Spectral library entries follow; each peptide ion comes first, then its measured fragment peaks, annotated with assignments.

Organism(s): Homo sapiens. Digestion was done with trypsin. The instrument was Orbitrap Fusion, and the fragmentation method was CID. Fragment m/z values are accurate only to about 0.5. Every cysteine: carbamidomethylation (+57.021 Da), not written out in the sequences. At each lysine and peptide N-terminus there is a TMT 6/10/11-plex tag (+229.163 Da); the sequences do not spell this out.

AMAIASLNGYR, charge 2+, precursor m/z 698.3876
230.10  215
272.89  96
301.09  252 = b(1)
376.24  123
432.19  332 = b(2)
433.30  103 = b(2) isotope
490.05  112
503.23  360 = b(3)
509.12  92 = y(4)
523.27  248
529.62  125
552.11  127
558.17  215
576.96  115
588.59  115
591.24  145
599.24  107
605.04  97
616.39  299 = b(4)
619.99  236
622.27  105 = y(5)
633.40  109
638.55  118
640.70  89
647.58  113
653.47  394
654.20  205
659.42  87
664.11  362
665.06  121
666.40  200
667.37  93
669.05  90
670.10  91
675.33  156
677.66  308
678.75  114
680.42  134
682.11  197
682.90  427
684.59  215
685.51  250
687.55  330 = b(5)
689.34  1000 = parent-H2O^2+
690.20  120
692.30  105 = y(6)-NH3
709.25  185 = y(6)
712.10  143
714.33  128
719.37  194
720.27  189
732.56  149
733.56  181
734.18  137
742.23  157
747.28  149
748.24  93
750.83  112
752.22  98
754.32  133
756.55  93
757.54  96
761.57  105
762.70  100
763.67  118
767.13  120
774.37  187 = b(6)
776.99  100
780.28  320 = y(7)
786.93  101
795.48  178
800.69  101
801.34  86
806.35  113
815.77  105
830.33  139
833.75  118
834.52  112
837.74  123
843.88  144
847.09  92
854.35  114
869.47  116 = b(7)-H2O
872.79  115
873.49  248
882.72  87
893.45  433 = y(8)
907.30  118
909.41  119
964.46  335 = y(9)
979.89  99
1001.37  102
1058.56  94 = b(9)
1079.54  93
1095.47  377 = y(10)
1166.61  199
1238.52  145
1239.57  229
1240.61  159
1241.59  430
P(correct): 0.99

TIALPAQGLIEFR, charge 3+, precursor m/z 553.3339
283.17  31
297.06  121
307.28  29
322.31  159
339.82  54
343.23  169
366.38  32
374.35  42
376.26  150
398.92  85 = b(6)^2+
403.33  43
407.05  69
431.65  106 = y(7)^2+
437.39  75
440.19  67
443.68  36
451.17  228 = y(3)
462.73  257 = b(7)^2+
474.12  36
477.37  34
487.84  130
490.02  72
491.30  797 = b(8)^2+
492.23  64
497.56  36
501.53  33
504.50  37
507.12  168
508.15  56
509.86  42
513.01  30
515.55  410 = y(9)^2+
516.16  299
517.20  40
519.14  50
521.83  30
523.17  33
525.26  244
533.59  54
534.27  41
535.29  317
536.24  89
536.84  48
539.71  137
542.16  125
544.21  238
545.73  54
546.52  79
547.44  462 = parent-H2O^3+
548.92  32
564.22  593 = y(4)
565.20  104 = y(4) isotope
571.97  69
572.89  43
574.05  40
577.65  142
585.01  47
588.54  44
590.16  29
592.73  110
593.45  37
604.47  714 = b(10)^2+
605.50  91
621.64  50
627.35  64
628.36  1000 = b(4)
629.35  183 = b(4) isotope
635.88  34
642.02  275
645.34  63
660.45  38
661.66  48
668.96  361 = b(11)^2+
670.54  53
677.35  98 = y(5)
695.70  45
696.71  38
698.04  60
706.47  37
707.50  32
709.32  63
722.13  53
730.38  42
732.29  32
734.37  603 = y(6)
735.34  155 = y(6) isotope
742.69  157 = b(12)^2+
750.04  31
785.39  57
796.49  73 = b(6)
797.14  48
809.38  68
819.26  35
828.25  47
843.02  31
862.44  131 = y(7)
863.32  29 = y(7) isotope
934.30  34
981.51  123 = b(8)
982.50  48 = b(8) isotope
P(correct): 0.99